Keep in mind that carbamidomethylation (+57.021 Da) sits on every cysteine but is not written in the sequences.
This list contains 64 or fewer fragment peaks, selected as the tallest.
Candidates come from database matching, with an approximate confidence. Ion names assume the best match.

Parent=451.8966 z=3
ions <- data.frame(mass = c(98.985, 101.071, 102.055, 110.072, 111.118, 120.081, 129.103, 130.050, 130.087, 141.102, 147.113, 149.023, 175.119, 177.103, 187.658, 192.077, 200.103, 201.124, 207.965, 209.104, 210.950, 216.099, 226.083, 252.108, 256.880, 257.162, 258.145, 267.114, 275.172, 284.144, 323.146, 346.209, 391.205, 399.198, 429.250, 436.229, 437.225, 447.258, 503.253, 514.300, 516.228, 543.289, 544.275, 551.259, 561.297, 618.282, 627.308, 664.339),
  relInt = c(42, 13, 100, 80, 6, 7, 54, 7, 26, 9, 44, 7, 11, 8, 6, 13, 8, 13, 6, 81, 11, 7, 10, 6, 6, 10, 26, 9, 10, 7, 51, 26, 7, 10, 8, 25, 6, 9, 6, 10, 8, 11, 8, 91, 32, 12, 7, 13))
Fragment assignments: y1 +K = 147.113 | y2 +Q = 275.172 | y3 +A = 346.209 | y4 +T = 447.258 | y5 +N = 561.297 | b2 +AH = 209.104 | b3 +N = 323.146 | b4 +I = 436.229 | b5 +D = 551.259 | b6 +L = 664.339 | y1-H2O = 129.103 | y1-NH3 = 130.087 | y2-H2O = 257.162 | y2-NH3 = 258.145 | y4-H2O = 429.250 | y5-H2O = 543.289 | y5-NH3 = 544.275 | internal AQ = 200.103 | internal NT = 216.099 | internal HN = 252.108 | imm(Q) = 101.071 | imm(E) = 102.055 | imm(H) = 110.072
Putative IDs:
1) AHNIDLENTAQK (prob. 99%)
Calculated mass: 1352.6684 Da | Precursor mass error: -0.3 ppm | Bonds covered: 10 of 11 | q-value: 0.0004 | Source protein: Transaldolase (tal, A0A7K1NZK3) | Position in protein: 285-296 | Order taken from the database: A1-H2

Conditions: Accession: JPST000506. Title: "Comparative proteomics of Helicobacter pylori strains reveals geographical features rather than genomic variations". Recorded for this sample: organism: Helicobacter pylori. For digestion, trypsin was used.